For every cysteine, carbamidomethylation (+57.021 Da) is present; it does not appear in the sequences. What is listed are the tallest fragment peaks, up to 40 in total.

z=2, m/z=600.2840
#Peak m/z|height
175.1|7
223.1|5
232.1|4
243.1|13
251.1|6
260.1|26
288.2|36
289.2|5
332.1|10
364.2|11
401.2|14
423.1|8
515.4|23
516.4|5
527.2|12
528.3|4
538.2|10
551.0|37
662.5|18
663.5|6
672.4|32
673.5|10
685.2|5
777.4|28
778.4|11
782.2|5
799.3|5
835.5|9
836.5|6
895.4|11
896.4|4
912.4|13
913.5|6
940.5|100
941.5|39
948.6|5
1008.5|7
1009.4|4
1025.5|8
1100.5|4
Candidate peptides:
  VCM[Dioxidation]DFNIIR, probability 90%
Molecular formula: C50H82N14O16S2
Calculated mass: 1198.5475 Da
Precursor mass error: +5.0 ppm
Bonds covered: 8 of 8
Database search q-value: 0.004
From protein: Isoleucine--tRNA ligase, cytoplasmic (IARS1, P41252)
Position in protein: 335-343
Fragment assignments:
m/z 940.5: y7
m/z 941.5: y7+i
m/z 551.0: y8(2+)
m/z 288.2: y2
m/z 777.4: y6
m/z 260.1: b2
m/z 515.4: y4
m/z 662.5: y5
m/z 401.2: y3
m/z 243.1: b2-17
m/z 912.4: b7
m/z 895.4: b7-17
m/z 778.4: y6+i
m/z 538.2: b4
m/z 332.1: y5(2+)
m/z 1025.5: b8
m/z 423.1: b3
m/z 1008.5: b8-17
m/z 175.1: y1
m/z 663.5: y5+i
m/z 913.5: b7+i
m/z 516.4: y4+i
m/z 685.2: b5
m/z 799.3: b6
m/z 782.2: b6-17
m/z 1009.4: b8-17+i
m/z 232.1: a2
m/z 1100.5: y8
m/z 896.4: b7-17+i

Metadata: Sample organism: Homo sapiens. Sample details: strain: HEK293T; material: cells; extract: anti-Flag affinity purification eluate, in-gel tryptic digest. enzyme=trypsin. MS2 spectra: CID, acquired on Orbitrap Fusion Lumos. Fragment m/z values are accurate only to about 0.5.